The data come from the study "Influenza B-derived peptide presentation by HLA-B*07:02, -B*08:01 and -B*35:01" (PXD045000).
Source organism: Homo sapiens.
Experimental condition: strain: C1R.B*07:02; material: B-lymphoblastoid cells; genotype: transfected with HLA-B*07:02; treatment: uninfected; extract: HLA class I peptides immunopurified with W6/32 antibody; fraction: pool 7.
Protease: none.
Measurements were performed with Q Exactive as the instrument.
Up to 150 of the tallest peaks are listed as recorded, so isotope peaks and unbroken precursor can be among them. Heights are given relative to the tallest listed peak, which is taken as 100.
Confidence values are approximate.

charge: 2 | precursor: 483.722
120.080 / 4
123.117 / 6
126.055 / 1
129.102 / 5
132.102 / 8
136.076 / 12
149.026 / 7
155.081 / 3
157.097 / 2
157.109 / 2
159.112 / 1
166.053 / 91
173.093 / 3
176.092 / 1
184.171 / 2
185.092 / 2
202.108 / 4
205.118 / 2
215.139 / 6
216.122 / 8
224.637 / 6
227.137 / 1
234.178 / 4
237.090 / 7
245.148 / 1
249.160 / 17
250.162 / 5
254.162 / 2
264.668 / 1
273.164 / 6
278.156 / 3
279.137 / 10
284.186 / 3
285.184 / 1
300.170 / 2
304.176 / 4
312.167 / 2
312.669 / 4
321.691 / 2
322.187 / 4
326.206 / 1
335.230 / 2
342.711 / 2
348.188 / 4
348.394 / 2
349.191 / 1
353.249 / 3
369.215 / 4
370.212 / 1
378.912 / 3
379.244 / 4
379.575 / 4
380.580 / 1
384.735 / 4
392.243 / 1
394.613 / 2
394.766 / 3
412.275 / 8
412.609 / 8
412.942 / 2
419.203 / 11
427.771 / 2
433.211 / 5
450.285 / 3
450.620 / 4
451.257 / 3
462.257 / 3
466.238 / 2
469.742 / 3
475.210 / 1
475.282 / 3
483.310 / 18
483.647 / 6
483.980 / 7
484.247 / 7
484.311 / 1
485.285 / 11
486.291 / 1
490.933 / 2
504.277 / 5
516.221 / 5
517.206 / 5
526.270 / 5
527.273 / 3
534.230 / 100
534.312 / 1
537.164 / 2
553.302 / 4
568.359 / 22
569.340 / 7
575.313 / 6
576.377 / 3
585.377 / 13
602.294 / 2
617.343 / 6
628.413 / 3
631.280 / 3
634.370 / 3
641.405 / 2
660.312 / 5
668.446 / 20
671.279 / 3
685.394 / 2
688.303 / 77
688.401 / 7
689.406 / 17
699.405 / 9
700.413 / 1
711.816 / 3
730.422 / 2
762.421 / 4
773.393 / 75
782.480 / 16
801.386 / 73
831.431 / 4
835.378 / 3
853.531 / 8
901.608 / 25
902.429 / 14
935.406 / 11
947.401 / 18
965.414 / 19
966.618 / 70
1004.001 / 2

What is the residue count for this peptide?
Number of residues: 8.

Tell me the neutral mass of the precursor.
By the relation M = (m/z − 1.00728) × 2, M is 965.429 Da.

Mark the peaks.
ion	m/z
y(1)	166.05
y(2)	279.14
y(4)	433.21
b(2)	304.18
b(3)	419.20
b(4)	534.23
b(5)	631.28
b(6)	688.30
b(7)	801.39
y(2)-CH4SO	215.14
y(4)-CH4SO	369.22
b(4)-H2O	516.22
b(4)-NH3	517.21
b(6)-NH3	671.28
a(6)	660.31
a(7)	773.39
parent-NH3++	475.21
immonium F	120.08

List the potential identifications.
1) RFDDPGLM(ox), probability 99%

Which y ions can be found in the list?
y1, y2 and y4.

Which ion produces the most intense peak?
The ion observed at m/z 534.230 is b(4). It represents the first 4 residues (RFDD), charge 1+.

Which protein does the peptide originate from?
X-ray repair cross-complementing protein 6 (XRCC6, P12956), residues 339 to 346.